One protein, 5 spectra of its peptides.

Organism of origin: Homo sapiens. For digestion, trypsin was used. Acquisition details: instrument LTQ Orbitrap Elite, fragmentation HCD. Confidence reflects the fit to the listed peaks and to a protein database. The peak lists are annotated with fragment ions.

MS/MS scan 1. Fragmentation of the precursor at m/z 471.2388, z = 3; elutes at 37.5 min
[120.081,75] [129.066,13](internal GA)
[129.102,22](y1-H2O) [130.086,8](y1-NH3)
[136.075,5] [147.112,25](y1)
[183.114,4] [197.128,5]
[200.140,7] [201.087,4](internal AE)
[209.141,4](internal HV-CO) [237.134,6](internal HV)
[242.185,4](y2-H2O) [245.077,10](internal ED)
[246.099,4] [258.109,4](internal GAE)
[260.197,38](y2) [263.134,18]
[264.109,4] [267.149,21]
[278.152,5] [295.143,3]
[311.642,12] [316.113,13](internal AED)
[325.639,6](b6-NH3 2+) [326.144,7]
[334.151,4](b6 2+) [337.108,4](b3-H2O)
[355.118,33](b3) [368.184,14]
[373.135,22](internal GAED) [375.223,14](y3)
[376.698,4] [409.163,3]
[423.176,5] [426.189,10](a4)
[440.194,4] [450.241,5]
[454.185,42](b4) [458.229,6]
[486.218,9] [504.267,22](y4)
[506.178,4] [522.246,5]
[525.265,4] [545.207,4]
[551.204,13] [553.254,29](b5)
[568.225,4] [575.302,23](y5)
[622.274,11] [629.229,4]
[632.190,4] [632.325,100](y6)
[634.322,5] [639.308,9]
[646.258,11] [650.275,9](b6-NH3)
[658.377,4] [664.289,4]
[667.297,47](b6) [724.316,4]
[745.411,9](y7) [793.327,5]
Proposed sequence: GC(cam)HVVNIGAEDLK
Estimated confidence: 99%

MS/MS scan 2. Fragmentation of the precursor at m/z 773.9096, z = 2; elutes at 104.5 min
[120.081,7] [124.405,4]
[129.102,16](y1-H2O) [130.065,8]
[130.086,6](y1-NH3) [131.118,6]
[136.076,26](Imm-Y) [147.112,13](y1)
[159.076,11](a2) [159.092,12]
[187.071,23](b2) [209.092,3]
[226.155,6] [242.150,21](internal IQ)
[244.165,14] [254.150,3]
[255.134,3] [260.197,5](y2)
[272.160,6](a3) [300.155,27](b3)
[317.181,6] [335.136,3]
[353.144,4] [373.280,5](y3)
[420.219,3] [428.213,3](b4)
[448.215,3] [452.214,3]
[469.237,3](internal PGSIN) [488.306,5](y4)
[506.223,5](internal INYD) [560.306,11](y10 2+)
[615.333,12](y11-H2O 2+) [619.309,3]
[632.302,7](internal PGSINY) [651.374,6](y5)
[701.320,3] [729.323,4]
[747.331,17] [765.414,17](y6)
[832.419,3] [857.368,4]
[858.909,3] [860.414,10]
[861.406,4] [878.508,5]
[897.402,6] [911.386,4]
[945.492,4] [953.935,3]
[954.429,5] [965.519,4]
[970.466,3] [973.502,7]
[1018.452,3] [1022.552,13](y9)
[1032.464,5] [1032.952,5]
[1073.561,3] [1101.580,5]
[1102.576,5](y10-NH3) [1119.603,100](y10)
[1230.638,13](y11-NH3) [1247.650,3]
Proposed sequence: DAIQPGSINYDLLK
Estimated confidence: 99%

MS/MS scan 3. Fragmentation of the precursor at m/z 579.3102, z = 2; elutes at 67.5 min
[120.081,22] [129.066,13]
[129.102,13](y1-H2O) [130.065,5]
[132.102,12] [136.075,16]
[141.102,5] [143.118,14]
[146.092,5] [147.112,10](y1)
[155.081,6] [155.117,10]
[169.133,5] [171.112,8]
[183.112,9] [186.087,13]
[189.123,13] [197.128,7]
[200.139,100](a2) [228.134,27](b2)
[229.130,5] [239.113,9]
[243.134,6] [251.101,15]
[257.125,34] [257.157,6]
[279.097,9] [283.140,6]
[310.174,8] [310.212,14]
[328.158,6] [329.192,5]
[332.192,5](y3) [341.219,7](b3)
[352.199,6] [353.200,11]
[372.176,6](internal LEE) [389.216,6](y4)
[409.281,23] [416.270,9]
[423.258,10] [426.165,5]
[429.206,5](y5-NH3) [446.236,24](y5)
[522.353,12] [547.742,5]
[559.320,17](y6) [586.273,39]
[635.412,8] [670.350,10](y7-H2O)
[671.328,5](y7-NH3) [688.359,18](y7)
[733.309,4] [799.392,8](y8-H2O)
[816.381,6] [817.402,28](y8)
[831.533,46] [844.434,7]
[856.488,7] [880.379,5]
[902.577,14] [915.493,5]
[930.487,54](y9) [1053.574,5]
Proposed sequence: NILEEIGGGQK
Estimated confidence: 99%

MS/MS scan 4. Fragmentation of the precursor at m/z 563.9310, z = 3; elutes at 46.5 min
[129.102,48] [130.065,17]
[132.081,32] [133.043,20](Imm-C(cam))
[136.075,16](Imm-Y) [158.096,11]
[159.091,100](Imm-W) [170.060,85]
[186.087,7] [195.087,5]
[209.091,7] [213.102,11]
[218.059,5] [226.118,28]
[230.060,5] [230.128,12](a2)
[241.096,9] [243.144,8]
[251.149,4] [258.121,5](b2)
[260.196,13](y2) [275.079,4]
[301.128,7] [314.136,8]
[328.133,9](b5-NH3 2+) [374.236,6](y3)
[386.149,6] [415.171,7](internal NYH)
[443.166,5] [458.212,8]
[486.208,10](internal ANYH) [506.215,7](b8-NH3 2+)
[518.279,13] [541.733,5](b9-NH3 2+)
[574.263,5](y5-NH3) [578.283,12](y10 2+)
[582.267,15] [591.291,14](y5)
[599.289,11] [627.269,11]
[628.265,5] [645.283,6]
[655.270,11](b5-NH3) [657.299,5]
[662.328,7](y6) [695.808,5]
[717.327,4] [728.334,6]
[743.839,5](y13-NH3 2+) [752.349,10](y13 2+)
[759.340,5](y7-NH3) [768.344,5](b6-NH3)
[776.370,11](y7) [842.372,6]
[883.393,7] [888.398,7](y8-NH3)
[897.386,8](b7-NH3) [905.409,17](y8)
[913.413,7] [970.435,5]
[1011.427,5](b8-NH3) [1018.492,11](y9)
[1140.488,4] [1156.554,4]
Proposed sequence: WANYHLENAGC(cam)NKI
Estimated confidence: 99%

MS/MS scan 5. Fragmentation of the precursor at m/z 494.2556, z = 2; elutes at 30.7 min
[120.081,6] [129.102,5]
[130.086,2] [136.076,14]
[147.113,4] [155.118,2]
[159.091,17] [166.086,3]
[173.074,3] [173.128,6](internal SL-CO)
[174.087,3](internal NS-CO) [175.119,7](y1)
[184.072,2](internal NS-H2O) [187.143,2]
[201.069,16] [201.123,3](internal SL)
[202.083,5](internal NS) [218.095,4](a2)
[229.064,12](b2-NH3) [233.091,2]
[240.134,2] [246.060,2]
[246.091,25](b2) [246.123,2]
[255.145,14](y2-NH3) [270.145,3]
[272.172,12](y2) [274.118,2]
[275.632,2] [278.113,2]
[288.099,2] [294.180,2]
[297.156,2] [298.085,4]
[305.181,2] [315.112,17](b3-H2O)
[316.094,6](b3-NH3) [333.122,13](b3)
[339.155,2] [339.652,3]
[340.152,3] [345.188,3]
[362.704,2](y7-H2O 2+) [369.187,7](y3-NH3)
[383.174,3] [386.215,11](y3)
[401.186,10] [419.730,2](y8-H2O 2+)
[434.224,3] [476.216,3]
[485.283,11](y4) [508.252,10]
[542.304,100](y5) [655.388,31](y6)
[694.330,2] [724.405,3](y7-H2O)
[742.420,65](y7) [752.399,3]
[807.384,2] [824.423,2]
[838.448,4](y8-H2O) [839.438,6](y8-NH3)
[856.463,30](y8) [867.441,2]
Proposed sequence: MNSLGVNPR
Estimated confidence: 99%

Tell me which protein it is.
Plastin-2 (LCP1, P13796).

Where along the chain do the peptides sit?
GCHVVNIGAEDLK (205-217), WANYHLENAGCNKI (273-286), MNSLGVNPR (404-412), NILEEIGGGQK (505-515), DAIQPGSINYDLLK (557-570).

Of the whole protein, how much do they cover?
10% coverage, from 61 of 627 residues.